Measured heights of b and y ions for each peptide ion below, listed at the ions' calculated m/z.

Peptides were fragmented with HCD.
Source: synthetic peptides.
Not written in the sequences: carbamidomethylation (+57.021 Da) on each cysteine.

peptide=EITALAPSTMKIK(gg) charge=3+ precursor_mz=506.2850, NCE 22
459.758 [100] = y7++
495.276 [69] = y8++
918.508 [32] = y7+
637.860 [28] = y11++
551.818 [20] = y9++
587.337 [17] = y10++
633.375 [16] = y4+
821.455 [12] = y6+
243.134 [11] = b2+
502.335 [11] = y3+
599.340 [10] = b6+
734.423 [10] = y5+
628.850 [7] = b12++
528.303 [6] = b5+
989.545 [6] = y8+
367.715 [4] = y5++
415.219 [4] = b4+
317.191 [3] = y4++
344.182 [2] = b3+
694.403 [2] = y12++

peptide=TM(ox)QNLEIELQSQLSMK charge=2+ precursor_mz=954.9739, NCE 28
1063.545 [100] = y9+
1305.672 [90] = y11+
1176.629 [83] = y10+
693.360 [52] = y6+
934.503 [52] = y8+
249.090 [41] = b2+
821.419 [38] = y7+
365.185 [34] = y3+
491.192 [34] = b4+
604.276 [31] = b5+
1418.756 [28] = y12+
1532.799 [24] = y13+
1660.857 [24] = y14+
377.149 [21] = b3+
478.269 [21] = y4+
733.319 [21] = b6+
147.113 [14] = y1+
846.403 [14] = b7+
278.153 [7] = y2+
606.328 [7] = y5+
1088.529 [7] = b9+
975.445 [3] = b8+

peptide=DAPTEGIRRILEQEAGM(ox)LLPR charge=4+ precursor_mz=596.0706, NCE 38
498.340 [100] = y4+
732.404 [96] = y19+++
272.172 [94] = y2+
385.256 [59] = y3+
868.950 [59] = b16++
804.921 [54] = b14++
175.119 [41] = y1+
187.071 [35] = b2+
702.397 [33] = y6+
740.399 [19] = b13++
676.370 [17] = b12++
840.439 [17] = b15++
645.375 [15] = y5+
700.053 [13] = y18+++
942.468 [11] = b17++
773.434 [9] = y7+
323.191 [6] = y5++
136.589 [4] = y2++
351.702 [4] = y6++
623.356 [4] = y16+++
666.370 [4] = y17+++
193.132 [2] = y3++
902.476 [2] = y8+
999.010 [2] = b18++

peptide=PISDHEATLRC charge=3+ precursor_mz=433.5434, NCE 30
620.318 [100] = y5+
544.743 [98] = y9++
601.285 [75] = y10++
443.714 [63] = y7++
749.361 [57] = y6+
549.281 [50] = y4+
275.635 [39] = b5++
550.262 [26] = b5+
340.156 [24] = b6++
413.203 [18] = b4+
448.234 [17] = y3+
501.227 [17] = y8++
211.144 [14] = b2+
335.150 [12] = y2+
179.048 [9] = y1+
375.674 [8] = b7++
886.420 [5] = y7+
426.198 [4] = b8++
298.176 [3] = b3+
1001.447 [3] = y8+
1088.479 [3] = y9+
275.144 [2] = y4++
679.305 [2] = b6+

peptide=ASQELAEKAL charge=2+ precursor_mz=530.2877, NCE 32
531.314 [100] = y5+
644.398 [88] = y6+
331.234 [67] = y3+
416.178 [52] = b4+
773.440 [44] = y7+
460.277 [33] = y4+
132.102 [27] = y1+
159.076 [22] = b2+
203.139 [20] = y2+
529.262 [17] = b5+
287.135 [16] = b3+
928.473 [13] = b9+
901.499 [10] = y8+
857.436 [9] = b8+
451.253 [7] = y8++
600.299 [7] = b6+
729.341 [6] = b7+
322.703 [5] = y6++
988.531 [5] = y9+

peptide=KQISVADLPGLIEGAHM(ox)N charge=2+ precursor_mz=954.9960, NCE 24
1054.499 [100] = y10+
855.493 [97] = b8+
742.409 [50] = b7+
888.969 [40] = b17++
556.345 [34] = b5+
1167.583 [31] = y11+
545.214 [24] = y5+
815.452 [24] = b16++
370.245 [22] = b3+
417.155 [21] = y3+
627.382 [21] = b6+
787.340 [20] = y7+
674.256 [19] = y6+
890.949 [18] = y17++
1353.647 [17] = y13+
1122.652 [12] = b11+
1282.610 [12] = y12+
457.277 [9] = b4+
1235.736 [9] = b12+
280.096 [7] = y2+
1364.778 [6] = b13+
257.161 [4] = b2+
957.446 [4] = y9+

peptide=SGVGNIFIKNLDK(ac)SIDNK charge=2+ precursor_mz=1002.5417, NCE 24
261.156 [100] = y2+
746.404 [83] = y6+
1216.653 [77] = y10+
376.183 [70] = y3+
1258.679 [68] = b12+
1743.928 [65] = b16+
1476.806 [52] = y12+
1088.558 [46] = y9+
880.981 [41] = y15++
576.299 [40] = y5+
1329.737 [40] = y11+
528.278 [30] = b6+
974.515 [18] = y8+
1628.901 [17] = b15+
788.430 [16] = b8+
929.489 [16] = b17++
415.194 [15] = b5+
1428.785 [12] = b13+

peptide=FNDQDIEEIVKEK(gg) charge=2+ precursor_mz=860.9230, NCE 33
518.293 [100] = y3+
617.362 [53] = y4+
988.531 [47] = y7+
262.119 [31] = b2+
377.146 [31] = b3+
261.156 [30] = y1+
859.488 [27] = y6+
730.446 [24] = y5+
620.231 [22] = b5+
390.198 [20] = y2+
1101.615 [18] = y8+
1216.642 [18] = y9+
505.204 [8] = b4+
1459.728 [8] = y11+
733.315 [5] = b6+
1344.701 [5] = y10+
991.400 [4] = b8+
1460.690 [4] = b12+
862.358 [3] = b7+

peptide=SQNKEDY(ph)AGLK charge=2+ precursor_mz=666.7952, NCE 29
559.250 [100] = y9++
216.098 [83] = b2+
1117.493 [80] = y9+
875.355 [70] = y7+
1003.450 [58] = y8+
147.113 [45] = y1+
746.312 [44] = y6+
631.285 [43] = y5+
1186.478 [43] = b10+
1073.394 [32] = b9+
317.218 [30] = y3+
702.305 [28] = b6+
330.141 [24] = b3+
260.197 [17] = y2+
388.255 [15] = y4+
1016.372 [10] = b8+
458.236 [9] = b4+
587.278 [9] = b5+
502.228 [8] = y8++
537.200 [5] = b9++
945.335 [5] = b7+
473.171 [3] = b7++

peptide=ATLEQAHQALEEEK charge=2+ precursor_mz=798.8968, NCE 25
712.854 [100] = y12++
983.479 [89] = y8+
1321.638 [53] = b12+
276.155 [49] = y2+
656.312 [48] = y11++
1054.516 [46] = y9+
1192.596 [42] = b11+
147.113 [38] = y1+
763.378 [38] = y13++
1182.575 [36] = y10+
1311.618 [34] = y11+
1063.553 [33] = b10+
718.362 [32] = y6+
591.791 [30] = y10++
405.198 [28] = y3+
1450.681 [28] = b13+
751.373 [26] = b7+
846.420 [26] = y7+
879.432 [26] = b8+
647.325 [25] = y5+
415.219 [22] = b4+
534.241 [22] = y4+
173.092 [17] = b2+
543.277 [16] = b5+
950.469 [14] = b9+
614.314 [11] = b6+

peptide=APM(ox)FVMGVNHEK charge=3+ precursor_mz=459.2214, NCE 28
683.347 [100] = y6+
527.257 [59] = y4+
147.113 [49] = y1+
562.269 [44] = b5+
814.388 [43] = y7+
652.810 [23] = y11++
604.284 [20] = y10++
413.214 [18] = y3+
626.326 [16] = y5+
342.177 [15] = y6++
750.331 [15] = b7+
407.697 [12] = y7++
530.766 [11] = y9++
913.456 [11] = y8+
264.132 [10] = y4++
276.155 [10] = y2+
169.097 [9] = b2+
313.666 [9] = y5++
1060.524 [9] = y9+
457.232 [7] = y8++
316.133 [4] = b3+

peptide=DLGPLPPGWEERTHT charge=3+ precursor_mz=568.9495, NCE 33
605.286 [100] = y10++
556.760 [17] = y9++
229.118 [9] = b2+
1112.512 [5] = y9+
738.865 [4] = y13++
286.140 [3] = b3+
1209.565 [3] = y10+
661.828 [2] = y11++
1015.459 [2] = y8+
120.066 [1] = y1+
383.193 [1] = b4+
508.233 [1] = y8++
643.316 [1] = y5+
772.358 [1] = y6+

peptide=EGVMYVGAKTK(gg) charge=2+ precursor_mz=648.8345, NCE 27
618.357 [100] = y5+
717.425 [74] = y6+
880.489 [60] = y7+
286.140 [36] = b3+
1011.529 [33] = y8+
187.071 [16] = b2+
362.203 [13] = y2+
490.298 [13] = y3+
580.244 [13] = b5+
561.336 [12] = y4+
417.180 [9] = b4+
679.312 [6] = b6+
261.156 [5] = y1+
1036.513 [5] = b10+
506.268 [3] = y8++
584.313 [1] = y10++
1110.598 [1] = y9+

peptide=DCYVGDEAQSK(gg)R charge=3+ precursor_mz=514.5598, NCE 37
504.289 [100] = y3+
1004.476 [82] = y8+
632.347 [80] = y4+
276.065 [76] = b2+
703.385 [63] = y5+
175.119 [48] = y1+
439.128 [28] = b3+
832.427 [26] = y6+
417.257 [18] = y2+
947.454 [16] = y7+
352.196 [6] = y5++
538.197 [6] = b4+
595.218 [6] = b5+
1103.544 [5] = y9+